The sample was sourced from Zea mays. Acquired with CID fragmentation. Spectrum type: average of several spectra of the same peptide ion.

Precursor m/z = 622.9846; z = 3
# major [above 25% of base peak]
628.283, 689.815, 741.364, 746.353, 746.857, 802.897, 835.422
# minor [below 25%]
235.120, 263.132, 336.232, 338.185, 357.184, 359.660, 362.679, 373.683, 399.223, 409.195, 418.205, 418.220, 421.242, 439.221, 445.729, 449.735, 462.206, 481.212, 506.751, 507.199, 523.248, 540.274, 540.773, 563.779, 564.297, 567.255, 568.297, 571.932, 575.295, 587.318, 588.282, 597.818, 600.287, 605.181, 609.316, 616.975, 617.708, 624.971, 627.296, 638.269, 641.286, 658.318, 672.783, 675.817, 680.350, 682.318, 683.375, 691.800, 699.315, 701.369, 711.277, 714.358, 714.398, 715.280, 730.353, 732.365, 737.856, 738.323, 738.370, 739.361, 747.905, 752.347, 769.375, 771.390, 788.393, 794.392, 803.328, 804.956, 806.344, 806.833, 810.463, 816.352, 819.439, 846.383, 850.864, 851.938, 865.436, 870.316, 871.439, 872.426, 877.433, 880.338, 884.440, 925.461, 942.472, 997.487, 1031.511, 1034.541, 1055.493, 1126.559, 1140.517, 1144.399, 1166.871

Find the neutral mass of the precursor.
1865.932 Da, which is the difference m/z − 1.00728 multiplied by 3.

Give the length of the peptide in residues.
The peptide is 17 residues long.

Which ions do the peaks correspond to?
263.132  y2 +PF
683.375  y6
871.439  y8 +GM
942.472  y9 +A
1126.559  y11 +PS
563.779  y11++
235.120  b2 +PH
481.212  b4 +VM[Oxidation]
628.283  b5 +F
741.364  b6 +I
925.461  b8 +PS
689.815  b13++
746.353  b14++ +L
802.897  b15++ +I
600.287  a5
616.975  precursor-H2O+++
746.857  b14++ 13C

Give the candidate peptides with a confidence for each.
PHVM[Oxidation]FIPSAGMGHLIPF
Assignment confidence: firm